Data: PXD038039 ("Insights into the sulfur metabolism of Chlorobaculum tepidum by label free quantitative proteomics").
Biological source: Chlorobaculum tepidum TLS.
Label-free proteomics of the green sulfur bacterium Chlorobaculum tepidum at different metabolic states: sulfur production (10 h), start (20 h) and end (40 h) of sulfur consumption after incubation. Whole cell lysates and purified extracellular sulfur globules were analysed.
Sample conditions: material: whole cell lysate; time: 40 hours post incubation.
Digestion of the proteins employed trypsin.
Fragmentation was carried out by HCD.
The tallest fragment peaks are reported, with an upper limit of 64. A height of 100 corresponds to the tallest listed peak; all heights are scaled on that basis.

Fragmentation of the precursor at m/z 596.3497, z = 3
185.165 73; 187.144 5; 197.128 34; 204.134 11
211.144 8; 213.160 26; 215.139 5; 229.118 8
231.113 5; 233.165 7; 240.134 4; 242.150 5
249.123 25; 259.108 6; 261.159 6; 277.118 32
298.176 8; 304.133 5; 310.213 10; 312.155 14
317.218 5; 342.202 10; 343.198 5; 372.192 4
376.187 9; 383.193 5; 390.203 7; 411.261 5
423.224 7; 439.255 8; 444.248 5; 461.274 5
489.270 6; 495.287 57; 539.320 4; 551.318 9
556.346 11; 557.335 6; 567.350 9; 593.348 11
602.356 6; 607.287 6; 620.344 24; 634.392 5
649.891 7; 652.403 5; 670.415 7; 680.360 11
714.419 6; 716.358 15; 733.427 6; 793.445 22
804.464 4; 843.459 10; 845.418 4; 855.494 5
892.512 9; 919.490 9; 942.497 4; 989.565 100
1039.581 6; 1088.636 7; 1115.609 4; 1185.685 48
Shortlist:
1. LVEFLPVPVIEKFEK | confident
Modified residues: none
Theoretical neutral mass: 1786.0281 Da
Precursor mass error: -0.4 ppm
Explained intensity: 73%
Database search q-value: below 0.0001
Taxon: Chlorobaculum tepidum
Neutral mass: 1786.027 Da
Marked peaks: 185.165 [a2] | 197.128 [PV internal] | 211.144 [LP internal] | 213.160 [b2] | 229.118 [VE internal] | 233.165 [FL-CO internal] | 249.123 [EF-CO internal] | 259.108 [EF-H2O internal] | 261.159 [FL internal] | 277.118 [EF internal] | 310.213 [LPV internal] | 342.202 [b3] | 372.192 [EFL-H2O internal] | 376.187 [VEF internal] | 390.203 [EFL internal] | 423.224 [y3] | 439.255 [PVIE internal] | 461.274 [a4] | 489.270 [b4] | 495.287 [y8++] | 551.318 [y4] | 567.350 [PVIEK internal] | 593.348 [y10++] | 602.356 [b5] | 649.891 [y11++] | 680.360 [y5] | 714.419 [y12-H2O++] | 793.445 [y6] | 892.512 [y7] | 989.565 [y8] | 1088.636 [y9] | 1185.685 [y10]